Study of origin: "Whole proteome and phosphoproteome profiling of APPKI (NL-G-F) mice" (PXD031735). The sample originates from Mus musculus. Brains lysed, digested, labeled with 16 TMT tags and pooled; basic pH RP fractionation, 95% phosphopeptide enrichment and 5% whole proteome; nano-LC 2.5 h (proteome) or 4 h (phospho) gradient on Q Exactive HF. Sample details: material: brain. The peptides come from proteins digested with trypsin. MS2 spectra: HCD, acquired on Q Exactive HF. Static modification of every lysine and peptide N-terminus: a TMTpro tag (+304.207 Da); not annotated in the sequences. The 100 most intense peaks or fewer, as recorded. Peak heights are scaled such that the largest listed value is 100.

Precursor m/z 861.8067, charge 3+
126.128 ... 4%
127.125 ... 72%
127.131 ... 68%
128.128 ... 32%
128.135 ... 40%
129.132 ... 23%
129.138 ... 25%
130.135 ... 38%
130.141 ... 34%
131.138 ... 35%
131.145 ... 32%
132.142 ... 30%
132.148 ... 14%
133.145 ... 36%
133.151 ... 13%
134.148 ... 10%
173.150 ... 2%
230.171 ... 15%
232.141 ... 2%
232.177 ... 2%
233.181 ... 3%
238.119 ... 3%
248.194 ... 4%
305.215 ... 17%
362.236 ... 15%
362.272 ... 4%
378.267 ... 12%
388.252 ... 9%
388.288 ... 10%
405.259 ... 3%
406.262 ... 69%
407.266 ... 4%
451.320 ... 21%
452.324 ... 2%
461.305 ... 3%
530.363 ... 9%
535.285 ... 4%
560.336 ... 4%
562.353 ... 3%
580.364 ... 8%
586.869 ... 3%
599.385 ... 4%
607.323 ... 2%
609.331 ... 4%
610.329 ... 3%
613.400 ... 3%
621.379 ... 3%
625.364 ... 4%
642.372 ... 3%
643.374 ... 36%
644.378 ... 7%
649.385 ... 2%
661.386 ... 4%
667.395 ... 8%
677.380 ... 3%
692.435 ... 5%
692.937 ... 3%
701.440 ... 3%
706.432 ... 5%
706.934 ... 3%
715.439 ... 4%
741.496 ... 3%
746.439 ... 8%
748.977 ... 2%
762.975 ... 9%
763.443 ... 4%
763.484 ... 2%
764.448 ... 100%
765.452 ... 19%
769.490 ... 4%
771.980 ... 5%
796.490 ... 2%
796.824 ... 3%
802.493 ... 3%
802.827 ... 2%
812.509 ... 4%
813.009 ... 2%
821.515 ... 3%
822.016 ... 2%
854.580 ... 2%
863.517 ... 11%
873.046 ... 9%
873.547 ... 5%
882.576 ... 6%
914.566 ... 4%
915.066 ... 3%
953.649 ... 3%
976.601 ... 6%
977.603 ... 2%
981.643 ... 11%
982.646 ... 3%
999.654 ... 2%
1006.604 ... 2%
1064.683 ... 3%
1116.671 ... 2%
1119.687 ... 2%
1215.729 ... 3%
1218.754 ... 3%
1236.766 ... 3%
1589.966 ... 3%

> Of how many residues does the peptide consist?
15 amino acid residues.

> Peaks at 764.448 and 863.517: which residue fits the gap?
The two peaks differ by 99.069; this matches valine (V), residue mass 99.068.

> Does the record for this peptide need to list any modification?
Yes. On the peptide: phosphorylation on T4 and phosphorylation on S7.

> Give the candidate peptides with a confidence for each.
TPGT(ph)PKS(ph)GILVPSEK
Confidence: 99%
Runners-up: nothing close

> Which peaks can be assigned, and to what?
126.128,reporter ion
127.125,reporter ion
127.131,reporter ion
128.128,reporter ion
128.135,reporter ion
129.132,reporter ion
129.138,reporter ion
130.135,reporter ion
130.141,reporter ion
131.138,reporter ion
131.145,reporter ion
132.142,reporter ion
132.148,reporter ion
133.145,reporter ion
133.151,reporter ion
134.148,reporter ion
305.215,whole tag
378.267,a1+
406.262,b1+
407.266,b1+ iso1
451.320,y1+
452.324,y1+ iso1
530.363,internal-PK
560.336,b3+
562.353,y2-H2O+
580.364,y2+
586.869,b6-H3PO4++
643.374,b4-H3PO4+
644.378,b4-H3PO4+ iso1
649.385,y3-H2O+
667.395,y3+
746.439,y4-H2O+
764.448,y4+
765.452,y4+ iso1
863.517,y5+
873.046,y11-H3PO4++
873.547,y11-H3PO4++ iso1
976.601,y6+
977.603,y6+ iso1
1215.729,y9-H3PO4+